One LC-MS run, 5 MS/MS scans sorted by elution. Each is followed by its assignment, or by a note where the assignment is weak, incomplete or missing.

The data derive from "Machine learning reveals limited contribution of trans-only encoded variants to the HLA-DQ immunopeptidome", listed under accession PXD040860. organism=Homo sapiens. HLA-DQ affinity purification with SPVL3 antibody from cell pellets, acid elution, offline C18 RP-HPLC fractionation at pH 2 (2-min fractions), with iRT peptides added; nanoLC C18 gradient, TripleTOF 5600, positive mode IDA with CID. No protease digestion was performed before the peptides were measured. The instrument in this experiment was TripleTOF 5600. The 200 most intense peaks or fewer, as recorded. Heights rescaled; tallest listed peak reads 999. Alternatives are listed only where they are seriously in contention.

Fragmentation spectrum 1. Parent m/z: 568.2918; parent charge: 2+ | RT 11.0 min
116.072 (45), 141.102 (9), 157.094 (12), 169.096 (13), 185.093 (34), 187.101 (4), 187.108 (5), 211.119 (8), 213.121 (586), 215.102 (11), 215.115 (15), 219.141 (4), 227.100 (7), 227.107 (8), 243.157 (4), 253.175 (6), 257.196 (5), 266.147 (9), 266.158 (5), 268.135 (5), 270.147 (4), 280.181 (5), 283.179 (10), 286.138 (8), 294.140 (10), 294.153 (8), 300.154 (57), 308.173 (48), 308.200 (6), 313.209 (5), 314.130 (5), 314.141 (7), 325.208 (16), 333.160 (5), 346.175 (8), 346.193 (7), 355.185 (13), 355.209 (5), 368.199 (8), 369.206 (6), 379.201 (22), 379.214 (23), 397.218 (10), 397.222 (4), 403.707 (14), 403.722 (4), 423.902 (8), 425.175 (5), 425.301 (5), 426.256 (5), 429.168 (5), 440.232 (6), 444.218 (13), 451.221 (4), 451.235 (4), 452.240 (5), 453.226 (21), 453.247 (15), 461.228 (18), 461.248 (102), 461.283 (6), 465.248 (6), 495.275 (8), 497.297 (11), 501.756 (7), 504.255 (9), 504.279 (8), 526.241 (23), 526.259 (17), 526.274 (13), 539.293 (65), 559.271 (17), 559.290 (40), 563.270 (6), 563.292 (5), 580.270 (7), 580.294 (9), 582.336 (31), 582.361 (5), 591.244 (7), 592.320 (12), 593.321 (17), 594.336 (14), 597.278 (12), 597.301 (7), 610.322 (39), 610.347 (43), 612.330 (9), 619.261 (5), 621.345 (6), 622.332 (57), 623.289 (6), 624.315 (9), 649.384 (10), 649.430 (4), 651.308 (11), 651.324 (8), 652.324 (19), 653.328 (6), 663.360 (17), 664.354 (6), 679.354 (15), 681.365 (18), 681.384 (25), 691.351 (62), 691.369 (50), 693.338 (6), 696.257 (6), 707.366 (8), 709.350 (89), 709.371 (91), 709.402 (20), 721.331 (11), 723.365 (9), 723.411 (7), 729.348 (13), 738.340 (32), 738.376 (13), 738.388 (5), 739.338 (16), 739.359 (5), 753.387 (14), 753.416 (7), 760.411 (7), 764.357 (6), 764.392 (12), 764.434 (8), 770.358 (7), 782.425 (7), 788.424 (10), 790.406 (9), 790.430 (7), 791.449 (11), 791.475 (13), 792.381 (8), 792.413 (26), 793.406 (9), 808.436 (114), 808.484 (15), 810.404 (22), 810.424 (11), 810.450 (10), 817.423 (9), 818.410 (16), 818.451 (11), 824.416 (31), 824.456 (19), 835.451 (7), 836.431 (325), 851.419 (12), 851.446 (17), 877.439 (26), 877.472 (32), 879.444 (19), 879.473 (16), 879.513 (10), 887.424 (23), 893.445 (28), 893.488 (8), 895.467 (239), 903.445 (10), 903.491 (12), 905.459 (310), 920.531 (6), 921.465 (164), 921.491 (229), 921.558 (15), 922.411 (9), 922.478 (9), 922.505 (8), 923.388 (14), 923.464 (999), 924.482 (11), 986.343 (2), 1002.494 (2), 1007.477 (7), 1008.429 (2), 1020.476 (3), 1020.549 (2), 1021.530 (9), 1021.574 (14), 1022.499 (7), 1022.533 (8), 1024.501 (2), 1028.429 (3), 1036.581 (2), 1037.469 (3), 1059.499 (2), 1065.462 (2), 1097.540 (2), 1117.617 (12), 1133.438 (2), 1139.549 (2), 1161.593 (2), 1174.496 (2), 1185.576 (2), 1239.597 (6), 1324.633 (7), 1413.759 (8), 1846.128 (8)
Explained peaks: y(1) = 116.072, y(2) = 213.121, y(3) = 300.154, y(5) = 526.259, y(6) = 597.278, y(7) = 753.387, y(8) = 824.416, y(9) = 921.491, y(9)(2+) = 461.248, b(2) = 215.102, b(5) = 539.293, b(5)(2+) = 270.147, b(6) = 610.322, b(8) = 836.431, b(9) = 923.464, y(7)-H2O(2+) = 368.199, y(8)-H2O(2+) = 403.707, y(9)-H2O(2+) = 452.240, b(3)-H2O = 294.140, b(6)-H2O = 592.320, b(8)-H2O = 818.410, b(9)-H2O = 905.459, b(9)-H2O(2+) = 453.226, b(10)-H2O = 1002.494, b(10)-H2O(2+) = 501.756, a(2) = 187.108, a(6) = 582.336, a(9) = 895.467, parent-H2O(2+) = 559.290, internal PA-CO = 141.102, internal PA = 169.096, internal SP = 185.093, internal PE = 227.100, internal PARAPE = 622.332
Interpretation: (+42.01)-ATPARAPESPP
How sure: 0.95
Elemental formula: C49H78N14O17 | Calculated mass: 1134.5669 Da | Mass error: +1.9 ppm | Taxon: Homo sapiens | Neutral mass: 1134.569 Da | Residues the ladder does not order: A1-T2, P7-E8

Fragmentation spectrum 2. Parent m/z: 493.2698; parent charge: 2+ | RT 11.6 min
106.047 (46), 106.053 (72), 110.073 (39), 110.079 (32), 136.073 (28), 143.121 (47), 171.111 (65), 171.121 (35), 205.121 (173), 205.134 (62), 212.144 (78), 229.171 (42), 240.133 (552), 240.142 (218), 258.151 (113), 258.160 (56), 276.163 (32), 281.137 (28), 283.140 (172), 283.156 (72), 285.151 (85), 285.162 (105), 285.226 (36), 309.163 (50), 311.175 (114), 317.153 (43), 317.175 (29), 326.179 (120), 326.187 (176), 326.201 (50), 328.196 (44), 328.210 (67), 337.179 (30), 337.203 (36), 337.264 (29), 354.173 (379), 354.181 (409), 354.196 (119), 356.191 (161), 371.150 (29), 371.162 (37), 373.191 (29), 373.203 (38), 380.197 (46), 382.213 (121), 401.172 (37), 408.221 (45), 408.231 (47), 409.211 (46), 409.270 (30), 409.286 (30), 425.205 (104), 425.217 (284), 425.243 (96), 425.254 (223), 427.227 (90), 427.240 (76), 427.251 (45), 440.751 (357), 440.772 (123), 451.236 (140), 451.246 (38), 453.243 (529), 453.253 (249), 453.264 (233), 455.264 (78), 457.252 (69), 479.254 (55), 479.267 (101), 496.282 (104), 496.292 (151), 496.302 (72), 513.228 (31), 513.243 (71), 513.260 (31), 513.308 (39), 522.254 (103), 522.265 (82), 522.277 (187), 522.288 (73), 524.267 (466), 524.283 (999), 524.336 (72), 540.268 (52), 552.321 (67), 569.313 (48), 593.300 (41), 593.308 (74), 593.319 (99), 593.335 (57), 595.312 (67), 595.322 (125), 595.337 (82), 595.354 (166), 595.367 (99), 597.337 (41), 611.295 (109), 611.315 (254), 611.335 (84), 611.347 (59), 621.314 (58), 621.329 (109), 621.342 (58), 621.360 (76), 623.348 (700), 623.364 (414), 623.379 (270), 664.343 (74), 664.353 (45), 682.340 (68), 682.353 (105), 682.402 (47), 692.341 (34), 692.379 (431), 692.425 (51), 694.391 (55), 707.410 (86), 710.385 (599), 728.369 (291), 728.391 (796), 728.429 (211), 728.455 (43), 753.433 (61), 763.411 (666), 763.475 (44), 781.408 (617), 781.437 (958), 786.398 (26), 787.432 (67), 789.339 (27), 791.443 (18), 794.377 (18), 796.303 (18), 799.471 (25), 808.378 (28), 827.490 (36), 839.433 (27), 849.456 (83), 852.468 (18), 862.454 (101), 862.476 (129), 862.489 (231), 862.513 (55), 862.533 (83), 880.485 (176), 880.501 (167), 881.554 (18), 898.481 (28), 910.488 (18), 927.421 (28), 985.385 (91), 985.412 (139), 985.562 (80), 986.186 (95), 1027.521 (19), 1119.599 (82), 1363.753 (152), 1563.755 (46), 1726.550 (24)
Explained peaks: y(2) = 205.121, y(9) = 728.391, b(7) = 540.268, b(8) = 611.315, b(9) = 710.385, b(10) = 781.408, b(11) = 880.485, b(3)-H2O = 240.133, b(5)-H2O = 408.221, b(7)-H2O = 522.265, b(8)-H2O = 593.308, b(9)-H2O = 692.379, b(10)-H2O = 763.411, b(11)-H2O = 862.476, internal PAGG = 283.140, internal PAGGA = 354.173, internal PAGGAV = 453.243
Interpretation: ASVPAGGAVAVS
How sure: 0.90
Elemental formula: C42H72N12O15 | Calculated mass: 984.5240 Da | Mass error: +1.1 ppm | Taxon: Homo sapiens | Neutral mass: 984.525 Da | Residues the ladder does not order: A1-V3, P4-G7

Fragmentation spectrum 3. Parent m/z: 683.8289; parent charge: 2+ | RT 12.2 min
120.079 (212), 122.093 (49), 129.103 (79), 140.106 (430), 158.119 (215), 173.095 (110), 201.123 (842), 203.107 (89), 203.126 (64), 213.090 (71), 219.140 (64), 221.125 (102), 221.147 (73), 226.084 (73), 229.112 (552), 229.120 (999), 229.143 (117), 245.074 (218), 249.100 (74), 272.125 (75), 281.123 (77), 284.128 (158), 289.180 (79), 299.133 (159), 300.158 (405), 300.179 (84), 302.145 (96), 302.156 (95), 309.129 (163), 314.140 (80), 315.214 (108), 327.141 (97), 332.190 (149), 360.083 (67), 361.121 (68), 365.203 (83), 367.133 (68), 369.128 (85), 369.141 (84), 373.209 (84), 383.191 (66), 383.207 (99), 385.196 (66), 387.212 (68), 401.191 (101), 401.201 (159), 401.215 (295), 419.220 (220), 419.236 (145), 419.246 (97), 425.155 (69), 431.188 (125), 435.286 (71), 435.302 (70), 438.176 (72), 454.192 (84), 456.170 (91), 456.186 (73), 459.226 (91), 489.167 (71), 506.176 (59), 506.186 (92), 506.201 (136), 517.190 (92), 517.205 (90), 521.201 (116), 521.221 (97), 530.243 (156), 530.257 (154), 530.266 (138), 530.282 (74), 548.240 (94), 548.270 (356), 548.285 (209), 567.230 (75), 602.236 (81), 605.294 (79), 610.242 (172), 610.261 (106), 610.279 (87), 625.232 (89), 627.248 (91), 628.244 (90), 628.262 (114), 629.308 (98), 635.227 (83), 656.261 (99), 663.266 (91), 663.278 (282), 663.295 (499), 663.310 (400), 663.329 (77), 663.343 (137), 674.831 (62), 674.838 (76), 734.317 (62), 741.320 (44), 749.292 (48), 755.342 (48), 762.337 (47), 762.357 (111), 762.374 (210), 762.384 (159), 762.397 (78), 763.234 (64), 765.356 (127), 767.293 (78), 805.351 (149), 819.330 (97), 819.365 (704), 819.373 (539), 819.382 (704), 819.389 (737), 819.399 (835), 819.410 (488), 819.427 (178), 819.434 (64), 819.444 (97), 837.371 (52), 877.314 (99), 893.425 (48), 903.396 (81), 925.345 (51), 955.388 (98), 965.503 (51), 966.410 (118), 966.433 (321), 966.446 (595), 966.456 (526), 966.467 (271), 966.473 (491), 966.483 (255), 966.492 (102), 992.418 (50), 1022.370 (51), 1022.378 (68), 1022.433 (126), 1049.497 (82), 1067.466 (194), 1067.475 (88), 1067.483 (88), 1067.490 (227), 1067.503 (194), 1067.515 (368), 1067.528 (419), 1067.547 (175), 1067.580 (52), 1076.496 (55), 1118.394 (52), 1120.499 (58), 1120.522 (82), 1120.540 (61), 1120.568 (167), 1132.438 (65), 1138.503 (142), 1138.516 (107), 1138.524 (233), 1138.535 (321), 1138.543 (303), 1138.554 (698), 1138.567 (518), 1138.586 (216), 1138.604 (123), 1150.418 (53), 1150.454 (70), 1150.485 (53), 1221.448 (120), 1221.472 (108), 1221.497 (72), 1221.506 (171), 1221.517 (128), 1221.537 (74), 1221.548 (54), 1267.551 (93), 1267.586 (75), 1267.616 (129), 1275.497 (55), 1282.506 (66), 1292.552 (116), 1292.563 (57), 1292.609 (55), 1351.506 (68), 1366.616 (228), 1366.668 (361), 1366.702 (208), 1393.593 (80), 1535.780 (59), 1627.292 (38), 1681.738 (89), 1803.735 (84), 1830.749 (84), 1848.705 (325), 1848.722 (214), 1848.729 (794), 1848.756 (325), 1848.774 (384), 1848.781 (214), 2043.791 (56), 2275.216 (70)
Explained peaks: none made
Interpretation: none found
Neutral mass: 1365.643 Da

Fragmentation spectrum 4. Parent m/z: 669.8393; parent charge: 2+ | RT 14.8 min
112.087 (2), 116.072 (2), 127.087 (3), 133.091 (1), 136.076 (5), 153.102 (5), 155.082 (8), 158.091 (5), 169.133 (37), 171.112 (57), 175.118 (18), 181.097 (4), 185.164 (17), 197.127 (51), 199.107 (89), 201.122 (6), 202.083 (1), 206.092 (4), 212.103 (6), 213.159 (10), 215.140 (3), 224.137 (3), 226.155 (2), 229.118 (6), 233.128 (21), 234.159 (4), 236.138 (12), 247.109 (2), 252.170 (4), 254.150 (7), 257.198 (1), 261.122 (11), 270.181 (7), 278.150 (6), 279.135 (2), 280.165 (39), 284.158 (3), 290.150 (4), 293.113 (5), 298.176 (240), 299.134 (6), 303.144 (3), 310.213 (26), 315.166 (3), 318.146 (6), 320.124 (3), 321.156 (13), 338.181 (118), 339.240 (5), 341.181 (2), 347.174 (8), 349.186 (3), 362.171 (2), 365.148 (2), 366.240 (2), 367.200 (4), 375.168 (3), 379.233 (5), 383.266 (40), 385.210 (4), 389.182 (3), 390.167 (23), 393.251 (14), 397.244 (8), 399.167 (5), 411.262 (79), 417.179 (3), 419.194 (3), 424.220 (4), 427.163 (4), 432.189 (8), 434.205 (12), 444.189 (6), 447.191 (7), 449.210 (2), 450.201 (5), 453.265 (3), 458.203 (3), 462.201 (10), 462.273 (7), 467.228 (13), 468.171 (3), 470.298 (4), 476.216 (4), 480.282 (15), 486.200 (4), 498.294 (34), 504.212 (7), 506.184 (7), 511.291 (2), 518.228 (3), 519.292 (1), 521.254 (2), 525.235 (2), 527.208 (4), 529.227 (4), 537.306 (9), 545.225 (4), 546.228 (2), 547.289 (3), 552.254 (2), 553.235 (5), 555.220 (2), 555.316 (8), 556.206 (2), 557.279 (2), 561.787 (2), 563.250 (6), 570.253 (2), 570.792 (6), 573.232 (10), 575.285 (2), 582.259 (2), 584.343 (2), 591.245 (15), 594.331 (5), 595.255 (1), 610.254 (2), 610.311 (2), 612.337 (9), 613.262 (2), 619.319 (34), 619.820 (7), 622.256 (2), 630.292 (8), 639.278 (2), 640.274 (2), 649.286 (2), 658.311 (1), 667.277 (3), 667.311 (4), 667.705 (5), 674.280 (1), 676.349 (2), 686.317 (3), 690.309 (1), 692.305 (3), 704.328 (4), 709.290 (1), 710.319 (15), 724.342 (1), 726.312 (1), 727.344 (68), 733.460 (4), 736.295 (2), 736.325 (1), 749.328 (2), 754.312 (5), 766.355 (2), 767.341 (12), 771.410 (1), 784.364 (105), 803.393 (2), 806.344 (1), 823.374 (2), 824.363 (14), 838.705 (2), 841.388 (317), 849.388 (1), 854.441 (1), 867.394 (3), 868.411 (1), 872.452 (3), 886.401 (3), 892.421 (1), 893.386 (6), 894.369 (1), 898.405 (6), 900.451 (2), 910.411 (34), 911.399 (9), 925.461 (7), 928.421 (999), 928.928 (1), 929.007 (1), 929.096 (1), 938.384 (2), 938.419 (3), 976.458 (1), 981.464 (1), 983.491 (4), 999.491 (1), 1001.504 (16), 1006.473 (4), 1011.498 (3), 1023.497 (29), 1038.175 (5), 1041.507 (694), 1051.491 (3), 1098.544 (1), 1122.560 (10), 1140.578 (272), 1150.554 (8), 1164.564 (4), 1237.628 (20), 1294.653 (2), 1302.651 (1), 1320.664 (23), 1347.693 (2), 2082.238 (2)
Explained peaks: none made
Interpretation: unknown
Neutral mass: 1337.664 Da

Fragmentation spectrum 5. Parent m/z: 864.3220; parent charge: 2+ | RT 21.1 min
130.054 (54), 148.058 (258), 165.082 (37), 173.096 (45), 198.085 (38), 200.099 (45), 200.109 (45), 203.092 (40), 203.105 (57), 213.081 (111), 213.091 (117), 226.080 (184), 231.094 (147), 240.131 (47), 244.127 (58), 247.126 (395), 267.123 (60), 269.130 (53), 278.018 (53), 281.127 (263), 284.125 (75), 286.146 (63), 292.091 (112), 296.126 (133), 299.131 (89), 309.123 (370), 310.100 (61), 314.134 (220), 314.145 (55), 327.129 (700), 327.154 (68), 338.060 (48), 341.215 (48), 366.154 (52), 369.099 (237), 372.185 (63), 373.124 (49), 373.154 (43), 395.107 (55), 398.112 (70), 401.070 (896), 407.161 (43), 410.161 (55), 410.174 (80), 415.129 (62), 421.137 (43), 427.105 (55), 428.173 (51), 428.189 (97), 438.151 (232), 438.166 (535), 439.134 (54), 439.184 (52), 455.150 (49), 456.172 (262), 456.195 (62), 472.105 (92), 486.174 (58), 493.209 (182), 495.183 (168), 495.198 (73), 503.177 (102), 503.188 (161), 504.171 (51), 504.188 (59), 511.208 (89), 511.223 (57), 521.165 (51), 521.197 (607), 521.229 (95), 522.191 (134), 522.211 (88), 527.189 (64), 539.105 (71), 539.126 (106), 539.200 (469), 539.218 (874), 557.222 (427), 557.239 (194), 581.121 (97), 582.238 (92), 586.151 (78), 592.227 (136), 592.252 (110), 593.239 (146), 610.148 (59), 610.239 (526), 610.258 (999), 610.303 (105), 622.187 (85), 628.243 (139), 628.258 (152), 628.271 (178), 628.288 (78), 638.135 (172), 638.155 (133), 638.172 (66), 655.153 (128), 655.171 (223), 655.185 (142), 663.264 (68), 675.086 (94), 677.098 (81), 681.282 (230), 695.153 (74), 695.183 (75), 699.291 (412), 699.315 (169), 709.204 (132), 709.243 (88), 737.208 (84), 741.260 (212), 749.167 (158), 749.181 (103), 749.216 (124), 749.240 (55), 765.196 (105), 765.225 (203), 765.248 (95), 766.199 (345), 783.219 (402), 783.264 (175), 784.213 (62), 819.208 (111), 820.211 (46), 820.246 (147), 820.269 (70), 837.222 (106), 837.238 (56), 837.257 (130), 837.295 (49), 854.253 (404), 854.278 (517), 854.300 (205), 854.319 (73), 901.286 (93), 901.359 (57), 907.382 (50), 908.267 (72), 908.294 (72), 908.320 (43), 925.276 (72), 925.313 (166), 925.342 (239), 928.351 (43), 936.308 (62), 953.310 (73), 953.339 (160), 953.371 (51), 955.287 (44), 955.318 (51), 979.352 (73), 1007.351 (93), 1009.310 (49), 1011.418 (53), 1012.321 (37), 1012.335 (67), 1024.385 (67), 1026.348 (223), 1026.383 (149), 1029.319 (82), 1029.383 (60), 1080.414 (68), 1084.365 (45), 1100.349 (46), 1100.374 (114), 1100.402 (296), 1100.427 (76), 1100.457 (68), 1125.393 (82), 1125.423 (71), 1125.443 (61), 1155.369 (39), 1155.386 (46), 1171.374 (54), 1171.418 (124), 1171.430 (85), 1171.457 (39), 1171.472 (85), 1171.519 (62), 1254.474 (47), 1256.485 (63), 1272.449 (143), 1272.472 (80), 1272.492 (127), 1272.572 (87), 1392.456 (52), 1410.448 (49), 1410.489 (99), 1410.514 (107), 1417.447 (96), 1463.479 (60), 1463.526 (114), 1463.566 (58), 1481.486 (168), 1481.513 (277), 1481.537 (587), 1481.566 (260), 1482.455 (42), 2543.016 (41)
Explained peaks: none made
Interpretation: unidentified
Neutral mass: 1726.629 Da